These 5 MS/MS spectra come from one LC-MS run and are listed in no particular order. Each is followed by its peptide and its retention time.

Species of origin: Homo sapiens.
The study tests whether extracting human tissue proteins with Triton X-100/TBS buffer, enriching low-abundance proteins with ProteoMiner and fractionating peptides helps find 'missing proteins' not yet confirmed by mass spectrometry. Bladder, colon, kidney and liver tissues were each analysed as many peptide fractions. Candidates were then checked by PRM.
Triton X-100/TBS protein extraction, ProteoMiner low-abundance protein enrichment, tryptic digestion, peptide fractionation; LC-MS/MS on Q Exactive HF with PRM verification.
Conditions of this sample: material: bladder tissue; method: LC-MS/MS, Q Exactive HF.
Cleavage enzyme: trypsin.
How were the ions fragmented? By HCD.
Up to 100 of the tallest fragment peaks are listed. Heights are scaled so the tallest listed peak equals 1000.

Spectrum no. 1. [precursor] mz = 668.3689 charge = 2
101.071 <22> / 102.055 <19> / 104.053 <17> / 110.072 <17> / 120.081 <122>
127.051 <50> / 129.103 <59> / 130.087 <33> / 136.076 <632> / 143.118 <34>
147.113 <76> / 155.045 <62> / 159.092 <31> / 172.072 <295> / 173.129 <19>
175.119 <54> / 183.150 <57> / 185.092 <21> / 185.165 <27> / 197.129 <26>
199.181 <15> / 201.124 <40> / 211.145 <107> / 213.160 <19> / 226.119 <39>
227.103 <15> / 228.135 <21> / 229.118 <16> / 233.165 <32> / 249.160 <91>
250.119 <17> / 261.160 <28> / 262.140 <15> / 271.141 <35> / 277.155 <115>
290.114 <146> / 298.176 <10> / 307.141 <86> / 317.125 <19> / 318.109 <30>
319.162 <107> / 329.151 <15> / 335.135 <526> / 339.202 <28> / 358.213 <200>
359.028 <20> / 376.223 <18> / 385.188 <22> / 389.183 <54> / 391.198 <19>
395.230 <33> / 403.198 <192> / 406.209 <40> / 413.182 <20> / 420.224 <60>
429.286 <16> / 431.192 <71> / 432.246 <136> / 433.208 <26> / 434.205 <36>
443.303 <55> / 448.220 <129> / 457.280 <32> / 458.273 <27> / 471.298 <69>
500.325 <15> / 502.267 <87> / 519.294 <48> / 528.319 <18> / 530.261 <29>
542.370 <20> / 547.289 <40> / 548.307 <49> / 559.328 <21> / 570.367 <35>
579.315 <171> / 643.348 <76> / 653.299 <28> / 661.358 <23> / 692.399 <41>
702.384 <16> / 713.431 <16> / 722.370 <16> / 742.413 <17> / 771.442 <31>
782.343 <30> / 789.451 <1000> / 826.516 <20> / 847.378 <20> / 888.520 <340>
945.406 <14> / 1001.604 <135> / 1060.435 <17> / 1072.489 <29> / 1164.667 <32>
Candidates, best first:
  GNYLVPLFIGDK, probability 99%
Fragment annotation:
- 120.081: imm F
- 129.103: y1-H2O
- 130.087: y1-NH3
- 136.076: imm Y
- 147.113: y1
- 155.045: b2-NH3
- 172.072: b2
- 183.150: PL-CO internal
- 185.165: LV-CO internal
- 197.129: VP internal
- 211.145: PL internal
- 213.160: LV internal
- 233.165: LF-CO internal
- 249.160: YL-CO internal
- 261.160: LF internal
- 262.140: y2
- 277.155: YL internal
- 307.141: a3
- 317.125: b3-H2O
- 318.109: b3-NH3
- 319.162: y3
- 335.135: b3
- 358.213: PLF internal
- 376.223: YLV internal
- 391.198: NYL internal
- 395.230: y7^2
- 420.224: a4
- 431.192: b4-NH3
- 432.246: y4
- 433.208: FIGD internal
- 448.220: b4
- 457.280: VPLF internal
- 471.298: PLFI internal
- 519.294: a5
- 528.319: PLFIG internal
- 530.261: b5-NH3
- 547.289: b5
- 579.315: y5
- 643.348: PLFIGD internal
- 692.399: y6
- 771.442: y7-H2O
- 789.451: y7
- 888.520: y8
- 1001.604: y9
- 1164.667: y10
Elution time: 91.1 minutes

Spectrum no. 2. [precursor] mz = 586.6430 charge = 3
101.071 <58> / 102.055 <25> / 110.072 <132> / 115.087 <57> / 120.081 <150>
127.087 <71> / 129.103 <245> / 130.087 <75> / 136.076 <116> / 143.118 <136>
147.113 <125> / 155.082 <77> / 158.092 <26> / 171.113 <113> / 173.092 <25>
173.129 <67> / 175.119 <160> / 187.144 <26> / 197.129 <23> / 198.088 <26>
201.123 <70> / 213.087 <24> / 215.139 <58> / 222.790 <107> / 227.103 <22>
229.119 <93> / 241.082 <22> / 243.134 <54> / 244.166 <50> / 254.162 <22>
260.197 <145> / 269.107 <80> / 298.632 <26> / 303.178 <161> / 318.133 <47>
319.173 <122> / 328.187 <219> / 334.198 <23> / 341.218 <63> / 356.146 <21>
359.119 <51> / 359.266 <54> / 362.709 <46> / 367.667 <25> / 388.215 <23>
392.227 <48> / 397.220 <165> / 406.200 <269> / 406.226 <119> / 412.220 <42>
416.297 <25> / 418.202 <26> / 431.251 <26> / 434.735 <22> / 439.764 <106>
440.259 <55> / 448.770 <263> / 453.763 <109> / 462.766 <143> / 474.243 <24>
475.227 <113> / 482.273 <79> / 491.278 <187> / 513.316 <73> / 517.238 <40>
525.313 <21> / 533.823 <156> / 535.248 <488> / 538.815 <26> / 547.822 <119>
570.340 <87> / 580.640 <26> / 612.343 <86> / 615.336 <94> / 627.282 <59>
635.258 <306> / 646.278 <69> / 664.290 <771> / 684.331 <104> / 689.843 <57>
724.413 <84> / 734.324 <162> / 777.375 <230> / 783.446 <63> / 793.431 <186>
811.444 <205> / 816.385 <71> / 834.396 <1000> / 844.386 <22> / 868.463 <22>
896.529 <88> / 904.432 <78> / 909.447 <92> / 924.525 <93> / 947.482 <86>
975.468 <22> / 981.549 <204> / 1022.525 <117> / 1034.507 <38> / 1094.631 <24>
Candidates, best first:
  KRVEGPGSLGLEESGSR, probability 99%
Fragment annotation:
- 102.055: imm E
- 127.087: GP-CO internal
- 143.118: LG-CO internal
- 155.082: GP internal
- 158.092: y1-NH3
- 171.113: LG internal
- 173.129: SL-CO internal
- 175.119: y1
- 201.123: SL internal
- 215.139: LE-CO internal
- 229.119: VE internal
- 243.134: LE internal
- 319.173: y3
- 334.198: b6^2
- 362.709: b7^2
- 397.220: b8-H2O^2
- 406.200: y4
- 406.226: b8^2
- 412.220: PGSLG internal
- 453.763: b9-H2O^2
- 462.766: b9^2
- 474.243: y9^2
- 482.273: b10-H2O^2
- 491.278: b10^2
- 513.316: b4
- 517.238: y5-H2O
- 535.248: y5
- 538.815: b11-H2O^2
- 547.822: b11^2
- 570.340: b5
- 580.640: precursor-H2O^3
- 612.343: b12^2
- 646.278: y6-H2O
- 664.290: y6
- 724.413: b7
- 777.375: y7
- 783.446: a8
- 793.431: b8-H2O
- 811.444: b8
- 816.385: y8-H2O
- 834.396: y8
- 896.529: a9
- 924.525: b9
- 947.482: y9
- 981.549: b10
- 1034.507: y10
- 1094.631: b11
Elution time: 37.5 minutes

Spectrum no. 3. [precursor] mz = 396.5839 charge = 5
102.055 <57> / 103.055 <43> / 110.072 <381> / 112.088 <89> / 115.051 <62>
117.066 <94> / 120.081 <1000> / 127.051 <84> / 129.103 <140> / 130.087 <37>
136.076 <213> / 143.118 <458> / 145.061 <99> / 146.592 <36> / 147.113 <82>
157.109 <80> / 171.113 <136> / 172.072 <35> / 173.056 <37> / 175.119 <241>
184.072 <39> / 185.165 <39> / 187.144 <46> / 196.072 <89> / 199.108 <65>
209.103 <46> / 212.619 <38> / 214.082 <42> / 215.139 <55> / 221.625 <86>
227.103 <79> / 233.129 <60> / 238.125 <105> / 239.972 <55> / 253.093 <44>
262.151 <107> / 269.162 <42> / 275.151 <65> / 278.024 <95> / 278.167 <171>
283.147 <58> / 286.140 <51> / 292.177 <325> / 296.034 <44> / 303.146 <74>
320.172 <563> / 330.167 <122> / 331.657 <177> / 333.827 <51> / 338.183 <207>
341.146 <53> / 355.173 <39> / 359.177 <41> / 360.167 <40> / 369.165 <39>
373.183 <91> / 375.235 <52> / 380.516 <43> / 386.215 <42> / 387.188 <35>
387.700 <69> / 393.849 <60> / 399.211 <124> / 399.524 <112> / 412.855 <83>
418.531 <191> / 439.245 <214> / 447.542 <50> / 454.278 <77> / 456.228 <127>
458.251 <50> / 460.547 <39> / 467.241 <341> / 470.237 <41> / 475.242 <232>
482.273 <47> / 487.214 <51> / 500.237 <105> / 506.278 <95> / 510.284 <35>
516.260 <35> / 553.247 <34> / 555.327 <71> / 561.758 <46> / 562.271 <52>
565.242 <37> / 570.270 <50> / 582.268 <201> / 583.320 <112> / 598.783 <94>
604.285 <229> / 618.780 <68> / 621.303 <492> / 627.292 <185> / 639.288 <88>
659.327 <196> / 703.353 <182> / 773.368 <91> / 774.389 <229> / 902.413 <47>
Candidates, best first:
  RYFDGSGGNNHAVEHYR, probability 99%
Fragment annotation:
- 102.055: imm E
- 110.072: imm H
- 112.088: imm R-NH3
- 115.051: GG internal
- 117.066: GS-CO internal
- 120.081: imm F
- 127.051: GS-H2O internal
- 136.076: imm Y
- 143.118: AV-CO internal
- 145.061: GS internal
- 157.109: y1-H2O
- 171.113: AV internal
- 172.072: GN internal
- 173.056: DG internal
- 175.119: y1
- 209.103: HA internal
- 238.125: y3^2
- 292.177: a2
- 303.146: b2-NH3
- 320.172: b2
- 338.183: y2
- 380.516: y9^3
- 387.700: y6^2
- 399.524: y10^3
- 418.531: y11^3
- 439.245: a3
- 447.542: y12^3
- 456.228: y7^2
- 467.241: b3
- 475.242: y3
- 561.758: y9-NH3^2
- 565.242: b4-NH3
- 570.270: y9^2
- 582.268: b4
- 598.783: y10^2
- 604.285: y4
- 618.780: y11-NH3^2
- 627.292: y11^2
- 639.288: b5
- 703.353: y5
- 774.389: y6
Likely also present: TDRPLPENPYHSR (4+), giving y2 262.151, b3 373.183, y3 399.211, b4 470.237, y4 562.271, b5 583.320, y5 659.327, y6 773.368, y7 902.413
Elution time: 33.1 minutes

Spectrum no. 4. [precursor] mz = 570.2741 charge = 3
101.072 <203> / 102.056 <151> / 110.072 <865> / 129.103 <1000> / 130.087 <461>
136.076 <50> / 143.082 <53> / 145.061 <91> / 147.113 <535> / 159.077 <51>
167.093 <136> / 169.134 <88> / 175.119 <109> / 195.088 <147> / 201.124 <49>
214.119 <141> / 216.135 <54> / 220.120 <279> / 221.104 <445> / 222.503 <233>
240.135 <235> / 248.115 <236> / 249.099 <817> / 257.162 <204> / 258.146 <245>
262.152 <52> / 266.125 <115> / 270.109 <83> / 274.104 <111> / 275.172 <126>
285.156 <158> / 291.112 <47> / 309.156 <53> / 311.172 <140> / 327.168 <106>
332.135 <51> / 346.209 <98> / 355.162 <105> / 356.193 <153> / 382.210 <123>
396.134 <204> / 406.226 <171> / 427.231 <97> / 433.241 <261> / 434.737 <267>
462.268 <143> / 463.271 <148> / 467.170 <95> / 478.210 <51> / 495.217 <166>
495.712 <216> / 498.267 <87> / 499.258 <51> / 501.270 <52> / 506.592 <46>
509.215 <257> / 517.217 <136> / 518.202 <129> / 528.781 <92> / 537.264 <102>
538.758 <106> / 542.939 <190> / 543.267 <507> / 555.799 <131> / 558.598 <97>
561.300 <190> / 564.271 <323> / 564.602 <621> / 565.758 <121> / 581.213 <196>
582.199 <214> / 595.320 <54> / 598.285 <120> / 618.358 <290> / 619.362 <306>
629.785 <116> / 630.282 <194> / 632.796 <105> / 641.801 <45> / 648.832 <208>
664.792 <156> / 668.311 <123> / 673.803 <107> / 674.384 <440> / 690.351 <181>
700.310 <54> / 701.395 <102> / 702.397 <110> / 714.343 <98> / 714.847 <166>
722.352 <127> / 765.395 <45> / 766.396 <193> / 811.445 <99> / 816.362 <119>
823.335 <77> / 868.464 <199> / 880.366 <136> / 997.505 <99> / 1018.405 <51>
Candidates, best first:
  QHM[Oxidation]ADLEGHLQSAQK, probability 99%
Fragment annotation:
- 101.072: a1
- 102.056: imm E
- 110.072: imm H
- 129.103: y1-H2O
- 130.087: y1-NH3
- 147.113: y1
- 159.077: SA internal
- 167.093: GH-CO internal
- 195.088: GH internal
- 248.115: b2-H2O
- 249.099: b2-NH3
- 257.162: y2-H2O
- 258.146: y2-NH3
- 266.125: b2
- 275.172: y2
- 291.112: b5-H2O^2
- 346.209: y3
- 396.134: b3-NH3
- 406.226: y7^2
- 433.241: y4
- 434.737: y8^2
- 467.170: b4-NH3
- 499.258: y9^2
- 509.215: b9-H2O^2
- 555.799: y10^2
- 561.300: y5
- 564.271: precursor-H2O^3
- 564.602: precursor-NH3^3
- 565.758: b10-H2O^2
- 581.213: b5-H2O
- 582.199: b5-NH3
- 629.785: b11-H2O^2
- 630.282: b11-NH3^2
- 648.832: y12^2
- 674.384: y6
- 690.351: y13-CH4SO^2
- 722.352: y13^2
- 811.445: y7
- 823.335: b7-H2O
- 868.464: y8
- 880.366: b8-H2O
- 997.505: y9
- 1018.405: b9-NH3
Elution time: 30.0 minutes

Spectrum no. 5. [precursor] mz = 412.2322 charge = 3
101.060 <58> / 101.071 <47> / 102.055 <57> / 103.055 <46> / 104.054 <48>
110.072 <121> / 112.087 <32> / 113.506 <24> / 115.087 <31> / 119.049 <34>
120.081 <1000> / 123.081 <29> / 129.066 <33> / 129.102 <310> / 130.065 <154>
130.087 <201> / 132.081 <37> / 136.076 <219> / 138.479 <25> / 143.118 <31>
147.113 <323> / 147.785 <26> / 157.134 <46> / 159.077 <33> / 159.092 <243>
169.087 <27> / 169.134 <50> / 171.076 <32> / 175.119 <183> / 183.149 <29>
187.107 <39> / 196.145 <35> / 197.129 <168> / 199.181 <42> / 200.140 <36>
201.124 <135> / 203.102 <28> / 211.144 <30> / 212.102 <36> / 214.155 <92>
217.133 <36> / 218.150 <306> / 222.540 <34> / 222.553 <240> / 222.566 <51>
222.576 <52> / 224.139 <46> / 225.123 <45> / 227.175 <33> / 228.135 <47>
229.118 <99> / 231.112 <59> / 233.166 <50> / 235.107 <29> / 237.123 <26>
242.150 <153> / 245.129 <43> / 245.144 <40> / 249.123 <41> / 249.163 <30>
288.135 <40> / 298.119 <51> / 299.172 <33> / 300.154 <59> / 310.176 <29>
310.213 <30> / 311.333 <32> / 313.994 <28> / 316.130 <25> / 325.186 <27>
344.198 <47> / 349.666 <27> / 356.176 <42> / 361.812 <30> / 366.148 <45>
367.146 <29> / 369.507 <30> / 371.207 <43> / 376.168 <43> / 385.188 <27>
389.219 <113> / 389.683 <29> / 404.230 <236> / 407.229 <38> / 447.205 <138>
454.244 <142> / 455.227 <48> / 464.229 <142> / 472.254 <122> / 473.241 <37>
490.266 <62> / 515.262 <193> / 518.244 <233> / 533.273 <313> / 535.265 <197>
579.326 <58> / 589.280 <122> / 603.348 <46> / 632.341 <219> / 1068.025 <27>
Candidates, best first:
  QLFTLVEWAK, probability 99%
Fragment annotation:
- 101.071: a1
- 102.055: imm E
- 120.081: imm F
- 129.102: y1-H2O
- 130.087: y1-NH3
- 147.113: y1
- 159.092: imm W
- 200.140: y2-H2O
- 201.124: y2-NH3
- 214.155: a2
- 218.150: y2
- 224.139: b2-H2O
- 225.123: b2-NH3
- 229.118: VE internal
- 231.112: FT-H2O internal
- 242.150: b2
- 249.123: FT internal
- 288.135: EW-CO internal
- 298.119: EW-H2O internal
- 316.130: EW internal
- 371.207: b3-H2O
- 389.219: b3
- 404.230: y3
- 472.254: b4-H2O
- 473.241: b4-NH3
- 490.266: b4
- 515.262: y4-H2O
- 533.273: y4
- 603.348: b5
- 632.341: y5
Elution time: 93.7 minutes